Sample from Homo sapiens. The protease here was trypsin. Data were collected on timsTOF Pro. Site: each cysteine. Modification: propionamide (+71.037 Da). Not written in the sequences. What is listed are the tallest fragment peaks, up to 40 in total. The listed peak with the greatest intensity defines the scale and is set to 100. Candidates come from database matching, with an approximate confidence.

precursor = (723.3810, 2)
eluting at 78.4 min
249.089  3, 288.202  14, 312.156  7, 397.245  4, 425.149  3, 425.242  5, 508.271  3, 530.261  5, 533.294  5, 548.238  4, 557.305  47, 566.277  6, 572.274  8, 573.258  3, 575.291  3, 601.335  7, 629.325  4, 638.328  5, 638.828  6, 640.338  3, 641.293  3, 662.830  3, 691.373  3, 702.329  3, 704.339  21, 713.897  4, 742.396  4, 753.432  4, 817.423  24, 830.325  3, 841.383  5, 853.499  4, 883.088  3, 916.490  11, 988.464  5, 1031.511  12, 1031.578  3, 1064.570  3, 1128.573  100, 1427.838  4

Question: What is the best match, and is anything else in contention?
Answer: LGFPDVIM[+15.9949]PGDIR
How sure: 99%

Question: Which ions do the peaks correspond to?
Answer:
* 288.202 = y2 +IR
* 557.305 = y5 +PGD
* 704.339 = y6 +M[+15.9949]
* 817.423 = y7 +I
* 916.490 = y8 +V
* 1031.511 = y9 +D
* 1128.573 = y10 +P
* 638.328 = y11++ +F
* 530.261 = b5
* 629.325 = b6 +V
* 640.338 = y6-CH4SO
* 1064.570 = y10-CH4SO
* 601.335 = a6
* 691.373 = precursor-CH4SO++
* 312.156 = internal PDV
* 425.242 = internal PDVI
* 572.274 = internal PDVIM[+15.9949]
* 638.828 = y11++ M+1

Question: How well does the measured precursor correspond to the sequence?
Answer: Error in ppm: +6.2 (calculated m/z 723.3765).